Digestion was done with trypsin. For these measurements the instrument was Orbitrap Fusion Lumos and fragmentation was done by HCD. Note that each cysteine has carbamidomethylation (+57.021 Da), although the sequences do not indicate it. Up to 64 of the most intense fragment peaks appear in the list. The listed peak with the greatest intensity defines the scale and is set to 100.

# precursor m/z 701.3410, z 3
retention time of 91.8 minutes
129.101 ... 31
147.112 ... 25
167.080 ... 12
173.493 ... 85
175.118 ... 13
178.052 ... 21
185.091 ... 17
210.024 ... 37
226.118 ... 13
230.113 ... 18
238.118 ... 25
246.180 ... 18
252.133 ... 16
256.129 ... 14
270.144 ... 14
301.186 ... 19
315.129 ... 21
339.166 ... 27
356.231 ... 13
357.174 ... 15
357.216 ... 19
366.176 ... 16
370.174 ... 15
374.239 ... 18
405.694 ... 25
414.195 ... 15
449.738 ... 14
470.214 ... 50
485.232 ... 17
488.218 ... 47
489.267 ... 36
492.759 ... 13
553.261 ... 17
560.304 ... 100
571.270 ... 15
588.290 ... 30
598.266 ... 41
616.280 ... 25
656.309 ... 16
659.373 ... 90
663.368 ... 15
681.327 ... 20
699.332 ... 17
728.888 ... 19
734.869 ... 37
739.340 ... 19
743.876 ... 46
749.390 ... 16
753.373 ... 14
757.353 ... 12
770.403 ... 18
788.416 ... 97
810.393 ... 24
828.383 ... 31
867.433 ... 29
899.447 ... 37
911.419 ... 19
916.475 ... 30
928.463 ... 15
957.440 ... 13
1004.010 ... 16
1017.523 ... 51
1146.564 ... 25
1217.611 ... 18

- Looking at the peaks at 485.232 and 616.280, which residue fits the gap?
  The gap is 131.048, which matches methionine (M), residue mass 131.040.

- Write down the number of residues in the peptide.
  21 amino acid residues.

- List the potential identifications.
  GAPSATMPATAETQEVADQVK
ID confidence: confident, 99%

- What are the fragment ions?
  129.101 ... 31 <y1-H2O>
147.112 ... 25 <y1>
167.080 ... 12 <int(PS-H2O)>
173.493 ... 85 <?>
175.118 ... 13 <?>
178.052 ... 21 <?>
185.091 ... 17 <int(PS)>
210.024 ... 37 <?>
226.118 ... 13 <b3>
230.113 ... 18 <int(TQ)>
238.118 ... 25 <int(APS-H2O)>
246.180 ... 18 <y2>
252.133 ... 16 <int(PAT-H2O)>
256.129 ... 14 <int(APS)>
270.144 ... 14 <int(PAT)>
301.186 ... 19 <?>
315.129 ... 21 <int(ADQ)>
339.166 ... 27 <int(QEV-H2O)>
356.231 ... 13 <y3-H2O>
357.174 ... 15 <int(QEV)>
357.216 ... 19 <y3-NH3>
366.176 ... 16 <b5-H2O>
370.174 ... 15 <?>
374.239 ... 18 <y3>
405.694 ... 25 <?>
414.195 ... 15 <int(VADQ)>
449.738 ... 14 <y8-H2O++>
470.214 ... 50 <?>
485.232 ... 17 <b6>
488.218 ... 47 <int(PSATM)>
489.267 ... 36 <y4>
492.759 ... 13 <?>
553.261 ... 17 <?>
560.304 ... 100 <y5>
571.270 ... 15 <int(PATAET)>
588.290 ... 30 <?>
598.266 ... 41 <b7-H2O>
616.280 ... 25 <b7>
656.309 ... 16 <?>
659.373 ... 90 <y6>
663.368 ... 15 <?>
681.327 ... 20 <?>
699.332 ... 17 <?>
728.888 ... 19 <?>
734.869 ... 37 <y14-H2O++>
739.340 ... 19 <?>
743.876 ... 46 <y14++>
749.390 ... 16 <?>
753.373 ... 14 <?>
757.353 ... 12 <?>
770.403 ... 18 <y7-H2O>
788.416 ... 97 <y7>
810.393 ... 24 <?>
828.383 ... 31 <?>
867.433 ... 29 <?>
899.447 ... 37 <y8-NH3>
911.419 ... 19 <?>
916.475 ... 30 <y8>
928.463 ... 15 <?>
957.440 ... 13 <?>
1004.010 ... 16 <?>
1017.523 ... 51 <y9>
1146.564 ... 25 <y10>
1217.611 ... 18 <y11>

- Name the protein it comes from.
  Cystatin-B (Cstb, Q62426), residues 4 to 24.

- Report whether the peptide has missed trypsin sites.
  Count: 0.

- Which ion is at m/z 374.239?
  The peak at m/z 374.239 is assigned to y3, which represents the last 3 residues (QVK), charge 1+.

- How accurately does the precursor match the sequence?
  A theoretical m/z of 701.3405 puts the error at +0.7 ppm.